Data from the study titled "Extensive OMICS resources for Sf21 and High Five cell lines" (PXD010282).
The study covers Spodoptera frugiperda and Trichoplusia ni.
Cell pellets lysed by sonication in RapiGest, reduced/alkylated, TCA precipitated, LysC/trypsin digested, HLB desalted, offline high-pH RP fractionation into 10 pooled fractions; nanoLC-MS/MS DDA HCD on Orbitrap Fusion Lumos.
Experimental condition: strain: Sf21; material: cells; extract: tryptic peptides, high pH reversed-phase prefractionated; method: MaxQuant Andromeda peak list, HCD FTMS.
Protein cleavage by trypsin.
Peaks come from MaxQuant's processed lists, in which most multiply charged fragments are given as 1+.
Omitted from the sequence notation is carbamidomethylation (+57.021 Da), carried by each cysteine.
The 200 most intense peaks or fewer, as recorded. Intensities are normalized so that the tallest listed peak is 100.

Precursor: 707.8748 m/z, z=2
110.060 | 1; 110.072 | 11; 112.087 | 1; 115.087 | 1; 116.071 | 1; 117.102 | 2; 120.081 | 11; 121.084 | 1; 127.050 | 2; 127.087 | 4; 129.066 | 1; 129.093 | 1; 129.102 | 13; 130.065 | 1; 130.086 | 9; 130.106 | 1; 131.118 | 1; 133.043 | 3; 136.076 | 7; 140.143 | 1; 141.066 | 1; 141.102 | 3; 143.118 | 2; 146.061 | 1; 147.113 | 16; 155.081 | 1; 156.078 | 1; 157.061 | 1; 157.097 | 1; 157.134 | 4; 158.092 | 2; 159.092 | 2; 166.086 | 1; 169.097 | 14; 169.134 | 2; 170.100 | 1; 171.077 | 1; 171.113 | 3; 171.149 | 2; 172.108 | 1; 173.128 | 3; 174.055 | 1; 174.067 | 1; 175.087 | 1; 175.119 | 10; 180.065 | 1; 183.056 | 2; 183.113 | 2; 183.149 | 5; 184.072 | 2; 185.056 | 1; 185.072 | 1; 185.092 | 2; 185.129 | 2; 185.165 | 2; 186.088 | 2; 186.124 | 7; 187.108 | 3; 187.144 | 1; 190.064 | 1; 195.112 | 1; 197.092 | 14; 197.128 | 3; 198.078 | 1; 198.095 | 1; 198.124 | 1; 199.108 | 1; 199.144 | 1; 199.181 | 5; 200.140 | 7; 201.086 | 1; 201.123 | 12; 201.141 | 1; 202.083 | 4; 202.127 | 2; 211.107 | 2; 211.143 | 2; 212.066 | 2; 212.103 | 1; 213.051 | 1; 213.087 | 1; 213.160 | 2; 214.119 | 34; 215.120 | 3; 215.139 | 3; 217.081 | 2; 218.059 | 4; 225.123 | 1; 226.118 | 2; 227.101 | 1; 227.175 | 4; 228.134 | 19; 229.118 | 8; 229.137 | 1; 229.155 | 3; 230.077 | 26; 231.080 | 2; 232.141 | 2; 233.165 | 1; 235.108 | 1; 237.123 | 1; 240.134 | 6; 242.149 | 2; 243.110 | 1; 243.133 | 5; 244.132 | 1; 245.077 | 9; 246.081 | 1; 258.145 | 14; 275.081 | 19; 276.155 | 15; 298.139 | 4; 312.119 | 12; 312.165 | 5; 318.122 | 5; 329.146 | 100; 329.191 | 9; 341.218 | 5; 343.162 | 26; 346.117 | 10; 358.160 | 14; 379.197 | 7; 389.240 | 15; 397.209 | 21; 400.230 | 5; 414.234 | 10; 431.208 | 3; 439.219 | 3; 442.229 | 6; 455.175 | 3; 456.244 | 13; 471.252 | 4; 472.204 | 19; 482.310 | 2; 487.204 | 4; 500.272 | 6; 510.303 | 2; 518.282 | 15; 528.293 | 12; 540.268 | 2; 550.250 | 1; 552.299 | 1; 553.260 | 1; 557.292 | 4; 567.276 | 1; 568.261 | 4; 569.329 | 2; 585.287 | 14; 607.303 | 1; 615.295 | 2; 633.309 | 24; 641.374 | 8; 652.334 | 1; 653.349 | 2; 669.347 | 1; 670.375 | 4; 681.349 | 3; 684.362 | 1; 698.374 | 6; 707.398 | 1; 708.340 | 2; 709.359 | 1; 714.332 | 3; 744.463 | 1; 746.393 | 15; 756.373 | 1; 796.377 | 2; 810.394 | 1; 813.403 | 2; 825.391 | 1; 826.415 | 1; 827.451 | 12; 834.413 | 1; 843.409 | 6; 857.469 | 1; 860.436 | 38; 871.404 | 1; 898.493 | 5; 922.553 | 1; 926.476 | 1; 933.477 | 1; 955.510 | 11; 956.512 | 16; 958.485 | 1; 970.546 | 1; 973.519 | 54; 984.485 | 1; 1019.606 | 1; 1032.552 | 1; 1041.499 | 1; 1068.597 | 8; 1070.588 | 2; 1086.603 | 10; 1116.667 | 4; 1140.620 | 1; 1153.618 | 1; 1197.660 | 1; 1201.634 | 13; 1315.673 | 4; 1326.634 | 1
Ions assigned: 329.15 is b3, 973.52 is y8, 860.44 is y7, 214.12 is b2, 343.16 is int(NDI), 230.08 is int(ND), 633.31 is y5, 472.20 is int(NIDE), 228.13 is int(LN), 147.11 is y1, 518.28 is y4, 389.24 is y3, 746.39 is y6, 276.16 is y2, 358.16 is int(IDE), 197.09 is b2-17, 258.15 is y2-18, 129.10 is y1-18, 456.24 is int(NDIL), 1201.63 is y10, 201.12 is int(DI-28), 312.12 is b3-17, 955.51 is y8-18, 1086.60 is y9, 414.23 is a4, 245.08 is int(DE), 130.09 is y1-17, 1068.60 is y9-18, 229.12 is int(DI), 200.14 is int(LN-28), 186.12 is a2, 500.27 is y4-18, 442.23 is b4, 843.41 is y7-17, 341.22 is int(ILN), 199.18 is int(IL-28), 243.13 is int(EI), 227.18 is int(IL), 202.08 is int(ND-28), 1315.67 is y11, 487.20 is int(DEIE), 215.14 is int(EI-28), 215.12 is b2 M+1, 231.08 is int(ND) M+1, 615.30 is y5-18, 202.13 is int(DI-28) M+1, 217.08 is int(DE-28), 225.12 is int(EI-18), 652.33 is b6-17, 246.08 is int(DE) M+1, 229.14 is int(LN) M+1, 198.10 is b2-17 M+1, 201.14 is int(LN-28) M+1, 130.11 is y1-18 M+1
Candidate peptides:
* VNDILNIDEIEK (99%)
Modifications: none | Formula: C61H103N15O23 | Calculated monoisotopic mass: 1413.7351 Da | Share of listed intensity explained: 62% | Measured neutral mass: 1413.735 Da | Residues the ladder does not order: none